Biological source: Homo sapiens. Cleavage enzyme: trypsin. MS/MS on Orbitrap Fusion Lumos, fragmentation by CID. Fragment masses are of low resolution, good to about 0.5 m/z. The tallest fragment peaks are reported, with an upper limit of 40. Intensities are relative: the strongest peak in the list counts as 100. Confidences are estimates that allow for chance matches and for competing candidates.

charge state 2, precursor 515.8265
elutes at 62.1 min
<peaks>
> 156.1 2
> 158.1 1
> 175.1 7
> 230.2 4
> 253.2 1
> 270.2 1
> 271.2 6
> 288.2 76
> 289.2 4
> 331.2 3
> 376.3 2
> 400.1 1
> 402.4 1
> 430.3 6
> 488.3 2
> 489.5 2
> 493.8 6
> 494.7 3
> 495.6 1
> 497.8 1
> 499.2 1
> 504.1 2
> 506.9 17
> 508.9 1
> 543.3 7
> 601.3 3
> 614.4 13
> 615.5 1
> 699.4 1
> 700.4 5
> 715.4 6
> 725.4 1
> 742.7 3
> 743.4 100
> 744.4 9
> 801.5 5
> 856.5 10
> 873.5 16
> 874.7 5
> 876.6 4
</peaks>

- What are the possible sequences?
  #1 [TMT6plex]-TVLAELR - 99%

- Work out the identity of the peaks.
  * 175.1 = y1
* 288.2 = y2
* 601.3 = y5
* 700.4 = y6
* 331.2 = b1
* 430.3 = b2
* 543.3 = b3
* 614.4 = b4
* 743.4 = b5
* 856.5 = b6
* 271.2 = y2-NH3
* 715.4 = a5
* 506.9 = precursor-H2O^2+
* 615.5 = b4 isotope
* 744.4 = b5 isotope

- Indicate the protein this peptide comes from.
  Mucin-5AC (MUC5AC, P98088), residues 470 to 476; number of other genes with the same peptide: 1.

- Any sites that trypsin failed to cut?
  No missed cleavages.

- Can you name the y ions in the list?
  y1, y2, y5 and y6.

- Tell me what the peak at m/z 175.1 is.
  The ion observed at m/z 175.1 is y1. It represents the last residue (R), charge 1+.